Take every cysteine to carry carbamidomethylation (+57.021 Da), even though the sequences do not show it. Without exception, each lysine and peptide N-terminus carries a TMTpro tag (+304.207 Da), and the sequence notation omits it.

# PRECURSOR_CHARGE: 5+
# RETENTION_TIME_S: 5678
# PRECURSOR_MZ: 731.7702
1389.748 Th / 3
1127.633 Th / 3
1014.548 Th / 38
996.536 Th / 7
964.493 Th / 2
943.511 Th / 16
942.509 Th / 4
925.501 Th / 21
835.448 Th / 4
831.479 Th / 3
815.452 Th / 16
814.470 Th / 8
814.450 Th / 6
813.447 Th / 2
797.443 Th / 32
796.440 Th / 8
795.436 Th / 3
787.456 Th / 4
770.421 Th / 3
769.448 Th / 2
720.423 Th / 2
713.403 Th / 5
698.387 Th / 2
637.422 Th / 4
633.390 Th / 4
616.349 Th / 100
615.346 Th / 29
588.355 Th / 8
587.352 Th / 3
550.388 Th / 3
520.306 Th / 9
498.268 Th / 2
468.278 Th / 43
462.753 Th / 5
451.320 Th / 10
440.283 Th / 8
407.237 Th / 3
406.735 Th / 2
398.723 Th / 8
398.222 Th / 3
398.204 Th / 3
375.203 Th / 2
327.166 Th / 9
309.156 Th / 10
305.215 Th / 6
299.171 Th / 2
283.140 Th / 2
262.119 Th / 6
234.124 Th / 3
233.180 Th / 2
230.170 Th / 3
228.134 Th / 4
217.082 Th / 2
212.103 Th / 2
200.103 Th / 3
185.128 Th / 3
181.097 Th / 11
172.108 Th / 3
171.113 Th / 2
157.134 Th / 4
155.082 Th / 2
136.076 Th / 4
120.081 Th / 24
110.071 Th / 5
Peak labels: 451.320 = y1 +K | 550.388 = y2 +V | 637.422 = y3 +S | 520.306 = b2 +TN | 633.390 = b3 +I | 720.423 = b4 +S | 835.448 = b5 +D | 964.493 = b6 +E | 1014.548 = y15-H2O^2 | 110.071 = imm(H) | 305.215 = cleaved tag
Peptide candidates:
1. TNISDEESEQATEMLVHNAQNLMQSVK: 90%
Formula: C140[13C]14H254N38[15N]4O55S2
Error: -0.4 ppm
Backbone bonds with an ion: 8 of 26
From protein: Vinculin (Vcl, P85972)
Organism: Rattus norvegicus
Precursor neutral mass: 3653.815 Da

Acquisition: Taxonomy: Rattus norvegicus. The sample: material: hippocampus; time: aged (70 weeks old at start); tmt mix: ethanol gavage and water gavage rats; fraction: 1. The proteins had been digested by trypsin. The peptides were measured on Q Exactive HF.